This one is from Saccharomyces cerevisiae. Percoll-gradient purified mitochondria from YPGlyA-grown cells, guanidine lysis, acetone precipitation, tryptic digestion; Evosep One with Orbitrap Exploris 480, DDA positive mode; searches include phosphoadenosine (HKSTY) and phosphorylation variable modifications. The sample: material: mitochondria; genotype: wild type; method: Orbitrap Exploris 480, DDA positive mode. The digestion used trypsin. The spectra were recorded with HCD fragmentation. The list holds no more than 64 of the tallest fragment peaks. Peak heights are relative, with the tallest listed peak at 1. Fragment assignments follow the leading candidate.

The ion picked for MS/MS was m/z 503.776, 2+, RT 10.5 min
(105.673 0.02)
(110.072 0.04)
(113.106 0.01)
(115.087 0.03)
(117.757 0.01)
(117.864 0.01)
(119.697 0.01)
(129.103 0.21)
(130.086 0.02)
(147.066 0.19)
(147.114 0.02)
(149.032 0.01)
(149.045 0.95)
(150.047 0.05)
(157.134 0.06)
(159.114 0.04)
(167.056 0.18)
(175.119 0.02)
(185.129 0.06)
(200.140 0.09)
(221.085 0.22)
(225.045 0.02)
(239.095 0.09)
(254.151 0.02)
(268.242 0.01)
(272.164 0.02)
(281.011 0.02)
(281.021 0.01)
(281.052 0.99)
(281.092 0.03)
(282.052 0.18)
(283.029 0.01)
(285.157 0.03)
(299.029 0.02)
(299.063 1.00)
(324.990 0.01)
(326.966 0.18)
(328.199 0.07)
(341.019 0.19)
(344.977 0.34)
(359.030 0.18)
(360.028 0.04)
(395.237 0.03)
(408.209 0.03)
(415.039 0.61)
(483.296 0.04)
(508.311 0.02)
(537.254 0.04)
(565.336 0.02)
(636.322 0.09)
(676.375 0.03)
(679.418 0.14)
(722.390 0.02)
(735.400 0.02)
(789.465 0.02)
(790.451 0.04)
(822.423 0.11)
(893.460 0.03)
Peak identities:
| m/z | ion |
|---|---|
| 129.103 | y_1-H2O |
| 130.086 | y_1-NH3 |
| 147.114 | y_1 |
| 157.134 | a_2 |
| 185.129 | b_2 |
| 254.151 | b_3-H2O |
| 272.164 | b_3 |
| 408.209 | y_4 |
| 537.254 | y_5 |
| 636.322 | y_6 |
| 822.423 | y_8 |
| 893.460 | y_9 |
Proposed peptide: LASVVESSSK (prob. 90%)
Chemical formula: C42H75N11O17 | Cleavages seen: 7 of 9 | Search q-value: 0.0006 | Protein's organism: Saccharomyces cerevisiae | Peptide ends: one end was not made by the enzyme | Order taken from the database: none